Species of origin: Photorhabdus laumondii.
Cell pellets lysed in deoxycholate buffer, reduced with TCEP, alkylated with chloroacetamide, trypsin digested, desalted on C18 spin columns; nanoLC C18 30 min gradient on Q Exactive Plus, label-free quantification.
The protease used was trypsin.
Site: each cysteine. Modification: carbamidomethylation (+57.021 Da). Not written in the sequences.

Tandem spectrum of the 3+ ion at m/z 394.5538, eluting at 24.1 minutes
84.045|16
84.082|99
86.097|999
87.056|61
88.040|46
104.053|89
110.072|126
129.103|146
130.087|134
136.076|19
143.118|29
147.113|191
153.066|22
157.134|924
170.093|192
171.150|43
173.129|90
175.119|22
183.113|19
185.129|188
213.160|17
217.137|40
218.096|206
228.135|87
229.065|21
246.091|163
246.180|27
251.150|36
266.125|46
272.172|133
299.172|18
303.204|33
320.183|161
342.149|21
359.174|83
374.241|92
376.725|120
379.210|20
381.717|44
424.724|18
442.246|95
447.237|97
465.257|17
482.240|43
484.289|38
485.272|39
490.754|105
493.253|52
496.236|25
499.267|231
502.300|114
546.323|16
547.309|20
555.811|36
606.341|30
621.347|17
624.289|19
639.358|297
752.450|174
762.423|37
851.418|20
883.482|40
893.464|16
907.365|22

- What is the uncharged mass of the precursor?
  Applying (m/z − 1.00728) × 3 yields 1180.640 Da.

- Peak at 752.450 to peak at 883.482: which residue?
  Difference 131.032, in line with methionine (M) (residue mass 131.040).

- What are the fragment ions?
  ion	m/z
immonium Q-NH3	84.045
immonium K-NH3	84.082
immonium L/I	86.097
immonium N	87.056
immonium M	104.053
immonium H	110.072
y1-H2O	129.103
y1-NH3	130.087
y1	147.113
a2	157.134
b2	185.129
NM-CO internal	218.096
LN internal	228.135
NM internal	246.091
y2	246.180
LH internal	251.150
HQ internal	266.125
b3	299.172
y3	303.204
y6 2+	320.183
LNM internal	359.174
y4	374.241
y7 2+	376.725
LHQ internal	379.210
y8 2+	442.246
y5-NH3	485.272
y9-NH3 2+	490.754
NMLH internal	496.236
y9 2+	499.267
y5	502.300
y10 2+	555.811
y6	639.358
y7	752.450
y8	883.482

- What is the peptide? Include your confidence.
  ALNMLHQAGVK
Reliability: 0.99

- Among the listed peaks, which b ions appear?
  b2 and b3.

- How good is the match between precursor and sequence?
  Error in ppm: +0.8 (calculated m/z 394.5535).

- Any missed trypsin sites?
  None present.

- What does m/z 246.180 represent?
  The identity of the m/z 246.180 peak is y2: the last 2 residues (VK), charge 1+.